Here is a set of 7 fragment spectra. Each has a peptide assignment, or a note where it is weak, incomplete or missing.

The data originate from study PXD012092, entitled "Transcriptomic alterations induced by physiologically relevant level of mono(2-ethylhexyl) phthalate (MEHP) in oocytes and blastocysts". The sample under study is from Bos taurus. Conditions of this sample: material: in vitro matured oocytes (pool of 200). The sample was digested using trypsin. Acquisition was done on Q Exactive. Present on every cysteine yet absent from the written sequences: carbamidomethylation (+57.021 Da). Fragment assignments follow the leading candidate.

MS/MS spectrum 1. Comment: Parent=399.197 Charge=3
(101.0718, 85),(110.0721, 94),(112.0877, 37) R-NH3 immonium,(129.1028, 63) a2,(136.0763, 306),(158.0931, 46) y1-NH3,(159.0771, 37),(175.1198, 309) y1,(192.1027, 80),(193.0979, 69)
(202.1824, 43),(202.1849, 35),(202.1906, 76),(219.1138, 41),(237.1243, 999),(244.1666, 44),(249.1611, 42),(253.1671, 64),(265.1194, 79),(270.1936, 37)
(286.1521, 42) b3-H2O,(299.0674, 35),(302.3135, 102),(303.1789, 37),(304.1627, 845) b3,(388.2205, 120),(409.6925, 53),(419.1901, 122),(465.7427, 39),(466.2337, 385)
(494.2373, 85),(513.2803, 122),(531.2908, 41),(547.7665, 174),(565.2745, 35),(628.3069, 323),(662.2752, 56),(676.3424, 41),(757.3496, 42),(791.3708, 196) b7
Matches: {"GVFPENFTER": "35%", "RAYERGCQR": "15%", "another sequence or form": "50%"}
More than one sequence is compatible with the scan.
Measured neutral mass: 1194.569 Da

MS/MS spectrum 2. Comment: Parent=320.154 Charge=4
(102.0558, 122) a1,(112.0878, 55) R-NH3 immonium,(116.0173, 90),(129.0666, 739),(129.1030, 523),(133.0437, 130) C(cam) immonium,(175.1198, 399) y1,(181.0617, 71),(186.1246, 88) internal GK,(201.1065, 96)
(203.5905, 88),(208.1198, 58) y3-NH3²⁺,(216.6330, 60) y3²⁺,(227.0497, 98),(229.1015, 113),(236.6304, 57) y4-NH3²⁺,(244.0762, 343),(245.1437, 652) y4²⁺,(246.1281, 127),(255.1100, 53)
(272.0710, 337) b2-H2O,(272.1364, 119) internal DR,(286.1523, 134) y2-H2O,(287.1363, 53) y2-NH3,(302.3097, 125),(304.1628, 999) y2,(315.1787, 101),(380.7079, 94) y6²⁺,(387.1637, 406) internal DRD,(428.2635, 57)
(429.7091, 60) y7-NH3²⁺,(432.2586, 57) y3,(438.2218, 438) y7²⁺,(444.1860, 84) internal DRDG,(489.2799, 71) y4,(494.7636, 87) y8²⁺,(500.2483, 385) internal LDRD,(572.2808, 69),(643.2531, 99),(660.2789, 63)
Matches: {"ECLDRDGKER": "99%"}
Measured neutral mass: 1276.587 Da
Stretches of unproven order: E1-C2, R5-D6

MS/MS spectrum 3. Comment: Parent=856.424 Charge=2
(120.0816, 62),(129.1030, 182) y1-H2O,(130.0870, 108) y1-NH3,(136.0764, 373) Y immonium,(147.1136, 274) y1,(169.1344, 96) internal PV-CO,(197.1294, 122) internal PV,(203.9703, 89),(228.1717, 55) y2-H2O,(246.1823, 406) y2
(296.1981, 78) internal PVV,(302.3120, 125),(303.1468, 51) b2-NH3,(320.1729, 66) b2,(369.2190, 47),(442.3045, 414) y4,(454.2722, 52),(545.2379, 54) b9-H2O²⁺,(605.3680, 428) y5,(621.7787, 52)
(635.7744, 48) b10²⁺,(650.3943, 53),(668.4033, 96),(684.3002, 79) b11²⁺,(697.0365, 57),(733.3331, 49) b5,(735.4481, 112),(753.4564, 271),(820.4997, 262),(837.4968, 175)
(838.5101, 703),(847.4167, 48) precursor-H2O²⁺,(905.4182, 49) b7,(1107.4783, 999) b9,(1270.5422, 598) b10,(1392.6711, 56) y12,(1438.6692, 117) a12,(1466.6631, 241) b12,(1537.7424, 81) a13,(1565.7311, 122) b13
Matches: {"YRSYYTASDYPVVK": "99%"}
Measured neutral mass: 1710.833 Da
Stretches of unproven order: Y1-R2, S3-Y5, T6-A7, S8-D9

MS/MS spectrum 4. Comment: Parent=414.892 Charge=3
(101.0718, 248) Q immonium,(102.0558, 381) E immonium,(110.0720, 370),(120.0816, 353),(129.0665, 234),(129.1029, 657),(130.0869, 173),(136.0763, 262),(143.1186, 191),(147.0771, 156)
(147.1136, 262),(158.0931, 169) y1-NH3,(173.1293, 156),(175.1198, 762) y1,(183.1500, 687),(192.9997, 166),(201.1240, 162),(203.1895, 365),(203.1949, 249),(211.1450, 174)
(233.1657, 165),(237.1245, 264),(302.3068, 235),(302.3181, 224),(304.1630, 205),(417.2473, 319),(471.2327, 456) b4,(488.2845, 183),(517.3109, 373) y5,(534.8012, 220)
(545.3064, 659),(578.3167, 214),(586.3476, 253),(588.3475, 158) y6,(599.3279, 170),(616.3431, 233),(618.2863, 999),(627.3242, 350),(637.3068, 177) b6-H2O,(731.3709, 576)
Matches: {"RGQEPSATGLAR": "90%"}
Measured neutral mass: 1241.654 Da
Stretches of unproven order: R1-E4, P5-S6, T8-A11

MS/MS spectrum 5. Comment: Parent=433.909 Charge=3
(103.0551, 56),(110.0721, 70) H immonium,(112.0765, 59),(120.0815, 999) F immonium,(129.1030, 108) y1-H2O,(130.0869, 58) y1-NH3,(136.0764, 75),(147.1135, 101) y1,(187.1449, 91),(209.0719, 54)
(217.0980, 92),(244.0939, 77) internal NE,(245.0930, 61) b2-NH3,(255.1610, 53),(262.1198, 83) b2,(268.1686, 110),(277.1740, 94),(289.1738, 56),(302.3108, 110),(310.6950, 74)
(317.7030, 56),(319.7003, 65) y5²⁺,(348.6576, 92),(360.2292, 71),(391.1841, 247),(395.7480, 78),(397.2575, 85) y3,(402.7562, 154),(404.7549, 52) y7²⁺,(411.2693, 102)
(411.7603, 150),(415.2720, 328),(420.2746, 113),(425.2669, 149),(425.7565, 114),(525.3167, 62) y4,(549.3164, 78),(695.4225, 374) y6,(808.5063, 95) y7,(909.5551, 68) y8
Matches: {"FNETIGLQHIK": "99%"}
Measured neutral mass: 1298.705 Da
Stretches of unproven order: F1-N2, H9-I10

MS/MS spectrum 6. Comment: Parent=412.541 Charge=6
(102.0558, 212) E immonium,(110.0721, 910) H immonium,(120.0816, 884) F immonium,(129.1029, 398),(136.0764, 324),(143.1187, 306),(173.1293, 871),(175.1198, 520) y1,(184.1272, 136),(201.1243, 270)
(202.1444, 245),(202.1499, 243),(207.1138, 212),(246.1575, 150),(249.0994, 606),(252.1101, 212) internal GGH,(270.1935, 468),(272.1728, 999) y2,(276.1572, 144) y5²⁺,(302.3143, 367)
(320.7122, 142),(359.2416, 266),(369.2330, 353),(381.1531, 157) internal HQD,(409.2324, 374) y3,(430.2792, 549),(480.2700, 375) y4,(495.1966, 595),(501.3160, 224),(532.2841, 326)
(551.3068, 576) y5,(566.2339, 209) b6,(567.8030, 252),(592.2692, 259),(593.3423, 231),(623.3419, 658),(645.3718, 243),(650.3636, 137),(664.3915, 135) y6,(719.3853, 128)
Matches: {"AGGHQDPEKNRPNEEFLAAHPR": "90%"}
Measured neutral mass: 2469.202 Da
Stretches of unproven order: A1-D6, P7-F16

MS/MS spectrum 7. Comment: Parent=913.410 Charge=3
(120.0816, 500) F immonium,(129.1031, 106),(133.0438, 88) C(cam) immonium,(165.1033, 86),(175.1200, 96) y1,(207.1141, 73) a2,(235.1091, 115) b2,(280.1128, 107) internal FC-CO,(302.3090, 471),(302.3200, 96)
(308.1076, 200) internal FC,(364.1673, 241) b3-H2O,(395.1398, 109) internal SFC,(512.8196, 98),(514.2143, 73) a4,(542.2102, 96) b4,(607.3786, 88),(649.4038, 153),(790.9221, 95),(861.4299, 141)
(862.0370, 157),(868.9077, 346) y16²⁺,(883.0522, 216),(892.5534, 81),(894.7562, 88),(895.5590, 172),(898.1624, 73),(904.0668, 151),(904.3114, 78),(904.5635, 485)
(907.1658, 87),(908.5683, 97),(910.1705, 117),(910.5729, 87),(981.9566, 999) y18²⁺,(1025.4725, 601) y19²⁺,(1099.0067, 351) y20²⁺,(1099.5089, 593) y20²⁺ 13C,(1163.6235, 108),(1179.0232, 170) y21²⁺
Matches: {"FSFCFSPEPEAEAEAAPGPRPCER": "90%"}
Measured neutral mass: 2737.208 Da
Stretches of unproven order: F1-S2, P7-E8, P9-E23